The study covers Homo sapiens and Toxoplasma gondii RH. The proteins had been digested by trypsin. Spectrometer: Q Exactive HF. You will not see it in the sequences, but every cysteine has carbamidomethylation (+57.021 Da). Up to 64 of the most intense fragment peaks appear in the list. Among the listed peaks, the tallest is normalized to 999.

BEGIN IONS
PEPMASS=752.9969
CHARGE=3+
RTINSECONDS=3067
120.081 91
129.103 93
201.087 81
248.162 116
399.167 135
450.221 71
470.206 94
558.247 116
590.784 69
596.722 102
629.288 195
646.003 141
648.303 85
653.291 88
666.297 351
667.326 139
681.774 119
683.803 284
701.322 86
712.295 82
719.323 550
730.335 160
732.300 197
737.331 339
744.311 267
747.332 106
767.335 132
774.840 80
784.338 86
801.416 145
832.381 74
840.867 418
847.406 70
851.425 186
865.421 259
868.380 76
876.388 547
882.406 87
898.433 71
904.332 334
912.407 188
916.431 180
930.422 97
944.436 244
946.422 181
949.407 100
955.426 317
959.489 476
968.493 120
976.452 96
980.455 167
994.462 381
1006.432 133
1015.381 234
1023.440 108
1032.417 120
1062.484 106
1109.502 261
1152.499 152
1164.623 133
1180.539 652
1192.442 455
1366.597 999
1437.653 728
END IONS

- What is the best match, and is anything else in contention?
  EAFSAANEAGEADEKASESDTK
Confidence in the match: 0.99
Not ruled out: -

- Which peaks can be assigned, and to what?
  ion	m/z
imm. F	120.08
y1-H2O	129.10
b2	201.09
y2	248.16
y4	450.22
y6	666.30
y13^2+	683.80
y14^2+	719.32
y7	737.33
precursor-NH3^3+	747.33
y15-H2O^2+	774.84
y16^2+	840.87
y8-H2O	847.41
y8	865.42
y17^2+	876.39
y19-H2O^2+	946.42
y19^2+	955.43
y9-H2O	976.45
y9	994.46
y10	1109.50
y11	1180.54
y13	1366.60
y14	1437.65

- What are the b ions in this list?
  b2.